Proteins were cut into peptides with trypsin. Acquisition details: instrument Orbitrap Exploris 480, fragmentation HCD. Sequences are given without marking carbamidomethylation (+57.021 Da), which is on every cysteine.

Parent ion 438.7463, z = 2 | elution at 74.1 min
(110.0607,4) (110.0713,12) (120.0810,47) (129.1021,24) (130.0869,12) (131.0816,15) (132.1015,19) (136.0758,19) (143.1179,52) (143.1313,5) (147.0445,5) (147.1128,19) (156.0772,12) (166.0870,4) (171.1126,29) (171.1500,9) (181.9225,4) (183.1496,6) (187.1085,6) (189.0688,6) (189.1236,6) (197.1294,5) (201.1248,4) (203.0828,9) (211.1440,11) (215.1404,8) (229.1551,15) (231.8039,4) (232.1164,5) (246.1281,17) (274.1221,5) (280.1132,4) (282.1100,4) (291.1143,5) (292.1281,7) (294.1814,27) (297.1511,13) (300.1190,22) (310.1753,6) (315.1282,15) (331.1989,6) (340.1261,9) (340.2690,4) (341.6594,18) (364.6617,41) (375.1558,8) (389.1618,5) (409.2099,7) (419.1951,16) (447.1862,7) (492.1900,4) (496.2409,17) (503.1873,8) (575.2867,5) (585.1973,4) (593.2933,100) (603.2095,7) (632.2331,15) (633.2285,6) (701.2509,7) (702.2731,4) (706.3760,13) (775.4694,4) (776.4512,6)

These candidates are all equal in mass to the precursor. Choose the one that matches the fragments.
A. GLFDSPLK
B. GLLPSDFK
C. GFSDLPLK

Answer: B
b and y ions matched in the spectrum: 3 for A, 8 for B and 2 for C.

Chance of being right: 99%
What each peak is: 120.0810 = immonium F | 129.1021 = y1-H2O | 130.0869 = y1-NH3 | 143.1179 = a2 | 147.1128 = y1 | 171.1126 = b2 | 183.1496 = int LP-CO | 211.1440 = int LP | 282.1100 = int PSD-H2O | 294.1814 = y2 | 297.1511 = y5^2 | 300.1190 = int PSD | 409.2099 = y3 | 447.1862 = int PSDF | 496.2409 = y4 | 575.2867 = y5-H2O | 593.2933 = y5 | 706.3760 = y6